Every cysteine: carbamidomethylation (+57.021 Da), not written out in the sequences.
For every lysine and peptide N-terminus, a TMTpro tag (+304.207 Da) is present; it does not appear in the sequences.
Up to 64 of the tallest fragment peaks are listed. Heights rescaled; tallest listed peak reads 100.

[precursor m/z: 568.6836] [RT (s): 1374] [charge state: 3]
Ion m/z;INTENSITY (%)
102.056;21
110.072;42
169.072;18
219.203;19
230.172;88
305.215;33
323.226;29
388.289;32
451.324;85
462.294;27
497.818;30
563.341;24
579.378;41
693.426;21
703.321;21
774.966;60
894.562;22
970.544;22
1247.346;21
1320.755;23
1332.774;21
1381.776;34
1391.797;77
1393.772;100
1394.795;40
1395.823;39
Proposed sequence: KGEAMQK
Match confidence: 95%
Formula: C56[13C]21H133N13[15N]6O20S | Cleavages seen: 4 of 6 | Protein match: Structural maintenance of chromosomes flexible hinge domain-containing protein 1 (Smchd1, Q6P5D8) | Location: 726-732 | Protein's organism: Mus musculus | Neutral mass: 1703.029 Da
Peak identities: immonium E (102.056), whole tag (305.215), y1 (451.324), b3 2+ (462.294), b4 2+ (497.818), b5 2+ (563.341), y2 (579.378)

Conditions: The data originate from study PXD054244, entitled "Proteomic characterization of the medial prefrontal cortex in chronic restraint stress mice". Sampled organism(s): Mus musculus. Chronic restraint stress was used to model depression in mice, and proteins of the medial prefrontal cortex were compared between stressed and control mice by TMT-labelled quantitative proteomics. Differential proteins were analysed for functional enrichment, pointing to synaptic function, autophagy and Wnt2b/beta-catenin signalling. Conditions of this sample: material: medial prefrontal cortex. Protein cleavage by trypsin. MS/MS acquired on Orbitrap Fusion Lumos.